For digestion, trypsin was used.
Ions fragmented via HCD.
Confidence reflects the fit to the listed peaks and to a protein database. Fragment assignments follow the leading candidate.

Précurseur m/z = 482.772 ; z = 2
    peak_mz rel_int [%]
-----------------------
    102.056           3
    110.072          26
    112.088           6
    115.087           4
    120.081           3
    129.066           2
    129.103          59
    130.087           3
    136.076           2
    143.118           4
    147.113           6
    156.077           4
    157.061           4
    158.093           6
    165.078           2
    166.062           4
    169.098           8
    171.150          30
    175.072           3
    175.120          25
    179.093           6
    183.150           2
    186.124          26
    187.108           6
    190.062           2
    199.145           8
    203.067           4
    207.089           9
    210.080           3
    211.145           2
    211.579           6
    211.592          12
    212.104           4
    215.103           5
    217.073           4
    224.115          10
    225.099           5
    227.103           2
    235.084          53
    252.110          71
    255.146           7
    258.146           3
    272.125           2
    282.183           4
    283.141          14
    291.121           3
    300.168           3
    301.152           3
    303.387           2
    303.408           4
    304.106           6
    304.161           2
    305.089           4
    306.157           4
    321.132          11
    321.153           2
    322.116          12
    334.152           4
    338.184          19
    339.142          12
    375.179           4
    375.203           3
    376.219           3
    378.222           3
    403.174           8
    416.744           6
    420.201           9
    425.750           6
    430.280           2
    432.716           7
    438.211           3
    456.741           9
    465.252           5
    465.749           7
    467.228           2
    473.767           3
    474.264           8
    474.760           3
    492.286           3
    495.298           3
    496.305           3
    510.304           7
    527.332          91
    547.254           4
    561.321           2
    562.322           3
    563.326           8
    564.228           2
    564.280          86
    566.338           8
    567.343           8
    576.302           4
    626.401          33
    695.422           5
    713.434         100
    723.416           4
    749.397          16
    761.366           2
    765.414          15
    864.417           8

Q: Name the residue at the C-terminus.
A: Arginine (R).

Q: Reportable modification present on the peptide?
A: None.

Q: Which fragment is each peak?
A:
immonium H 110.072
immonium R-NH3 112.088
y1-NH3+ 158.093
int(SV-H2O) 169.098
y1+ 175.120
int(PI-CO) 183.150
int(SV) 187.108
int(HS-H2O) 207.089
int(PI) 211.145
a2+ 224.115
int(HS) 225.099
b2-NH3+ 235.084
b2+ 252.110
int(PIA) 282.183
y3-NH3+ 300.168
b3-H2O+ 321.132
b3-NH3+ 322.116
b3+ 339.142
y8-H2O++ 416.744
b4-H2O+ 420.201
y8++ 425.750
y4+ 430.280
b4+ 438.211
prec-H2O++ 473.767
y5-NH3+ 510.304
y5+ 527.332
y6+ 626.401
y7-H2O+ 695.422
y7+ 713.434

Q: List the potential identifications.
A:
1) NHSVPIAAR (99%)

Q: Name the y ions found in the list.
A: y1, y4, y5, y6, y7 and y8.

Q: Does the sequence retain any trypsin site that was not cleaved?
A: None were missed.